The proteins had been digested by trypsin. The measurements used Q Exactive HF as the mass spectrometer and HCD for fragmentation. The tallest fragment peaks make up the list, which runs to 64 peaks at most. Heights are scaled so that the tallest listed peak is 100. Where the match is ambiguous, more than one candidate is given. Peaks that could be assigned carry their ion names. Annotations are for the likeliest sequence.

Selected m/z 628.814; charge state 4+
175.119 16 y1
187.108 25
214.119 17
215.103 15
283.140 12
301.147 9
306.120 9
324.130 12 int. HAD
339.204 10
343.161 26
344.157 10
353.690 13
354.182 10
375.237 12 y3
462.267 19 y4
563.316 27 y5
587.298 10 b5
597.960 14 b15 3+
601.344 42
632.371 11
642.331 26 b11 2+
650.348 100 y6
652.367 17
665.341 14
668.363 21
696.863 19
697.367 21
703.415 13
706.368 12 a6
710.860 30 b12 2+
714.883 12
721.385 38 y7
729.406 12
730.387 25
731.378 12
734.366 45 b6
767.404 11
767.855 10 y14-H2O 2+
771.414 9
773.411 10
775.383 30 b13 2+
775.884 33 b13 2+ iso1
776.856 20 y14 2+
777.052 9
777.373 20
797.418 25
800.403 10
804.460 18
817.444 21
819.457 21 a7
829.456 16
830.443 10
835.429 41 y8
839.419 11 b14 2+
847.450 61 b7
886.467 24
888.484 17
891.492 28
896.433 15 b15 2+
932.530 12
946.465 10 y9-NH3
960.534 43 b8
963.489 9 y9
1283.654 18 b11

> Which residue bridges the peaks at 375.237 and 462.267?
Subtraction gives 87.030, which matches the residue mass of serine (S) (87.032).

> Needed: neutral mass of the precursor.
Taking the proton mass 1.00728 off the m/z and then multiplying by 4 gives 2511.227 Da.

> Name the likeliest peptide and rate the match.
AMDRIFILHADHEQNASTSTVR
Assignment confidence: 99%
Other candidates: nothing close

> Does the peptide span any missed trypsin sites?
1 missed, following R4.

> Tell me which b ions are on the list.
b5, b6, b7, b8, b11, b12, b13, b14 and b15.

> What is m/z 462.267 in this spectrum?
What appears at m/z 462.267 is y4, namely the last 4 residues (STVR), charge 1+.